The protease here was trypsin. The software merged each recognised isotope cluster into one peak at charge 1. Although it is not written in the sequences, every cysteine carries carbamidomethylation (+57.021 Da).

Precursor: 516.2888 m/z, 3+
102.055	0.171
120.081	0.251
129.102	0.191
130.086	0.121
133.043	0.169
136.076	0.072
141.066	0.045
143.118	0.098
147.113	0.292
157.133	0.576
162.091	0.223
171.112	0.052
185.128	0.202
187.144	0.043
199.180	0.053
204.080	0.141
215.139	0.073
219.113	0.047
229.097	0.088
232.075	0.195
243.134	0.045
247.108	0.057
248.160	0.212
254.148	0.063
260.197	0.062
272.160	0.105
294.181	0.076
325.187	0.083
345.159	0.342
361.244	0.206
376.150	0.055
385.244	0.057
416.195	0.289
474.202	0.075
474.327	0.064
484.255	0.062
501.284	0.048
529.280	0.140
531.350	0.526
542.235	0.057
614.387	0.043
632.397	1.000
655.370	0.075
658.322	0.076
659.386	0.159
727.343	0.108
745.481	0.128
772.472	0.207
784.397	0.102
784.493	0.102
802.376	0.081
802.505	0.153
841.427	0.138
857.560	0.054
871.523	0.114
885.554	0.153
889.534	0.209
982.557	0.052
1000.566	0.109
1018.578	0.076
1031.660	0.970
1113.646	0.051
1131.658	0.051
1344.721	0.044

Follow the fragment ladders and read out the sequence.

From precursor m/z 516.2888 and charge 3+, the neutral mass comes to 1545.845 Da.

Stepping through the y ions from the C-terminus, beginning from water plus a proton (19.018):
y1 147.113: +128.095 = K
y2 248.160: +101.047 = T
y3 361.244: +113.084 = L/I
y4 474.327: +113.083 = L/I
y5 531.350: +57.023 = G
y6 632.397: +101.047 = T
y7 745.481: +113.084 = L/I
y8 802.505: +57.024 = G
y9 889.534: +87.029 = S
y10 1018.578: +129.044 = E
y11 1131.658: +113.080 = L/I
Last y ion to whole peptide (MH+): 415.19 = a stretch of undetermined residues

b series from the N-terminal end, starting value H+ (1.007):
b2 185.128: +184.121 = possibly A + L/I
b3 345.159: +160.031 = C(+57.02)
b4 416.195: +71.036 = A
b5 529.280: +113.085 = L/I
b6 658.322: +129.042 = E
b8 802.376: +144.054 = possibly G + S

What the steps support is <184.121>CALESGLTGLLTK; they leave the rest open. L stands for leucine or isoleucine, which have the same mass.

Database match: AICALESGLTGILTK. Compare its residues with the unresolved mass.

Gap 184.121 -> AI (184.121)
Whole peptide: calculated 1545.844 Da, measured 1545.845.

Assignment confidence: near certain
Peak identities: 102.055 -> immonium E, 129.102 -> y(1)-H2O, 130.086 -> y(1)-NH3, 133.043 -> immonium C(cam), 143.118 -> internal GL-CO, 147.113 -> y(1), 157.133 -> a(2), 171.112 -> internal GL, 185.128 -> b(2), 187.144 -> internal LT-CO, 204.080 -> internal CA-CO, 215.139 -> internal LT, 232.075 -> internal CA, 243.134 -> internal LE, 248.160 -> y(2), 254.148 -> internal GLT-H2O, 272.160 -> internal GLT, 345.159 -> b(3), 361.244 -> y(3), 385.244 -> internal LTGI, 416.195 -> b(4), 474.202 -> internal CALE, 474.327 -> y(4), 501.284 -> y(10)-NH3(2+), 529.280 -> b(5), 531.350 -> y(5), 614.387 -> y(6)-H2O, 632.397 -> y(6), 658.322 -> b(6), 727.343 -> b(7)-H2O, 745.481 -> y(7), 784.493 -> y(8)-H2O, 802.376 -> b(8), 802.505 -> y(8), 871.523 -> y(9)-H2O, 889.534 -> y(9), 1000.566 -> y(10)-H2O, 1018.578 -> y(10), 1113.646 -> y(11)-H2O, 1131.658 -> y(11), 1344.721 -> y(13)-H2O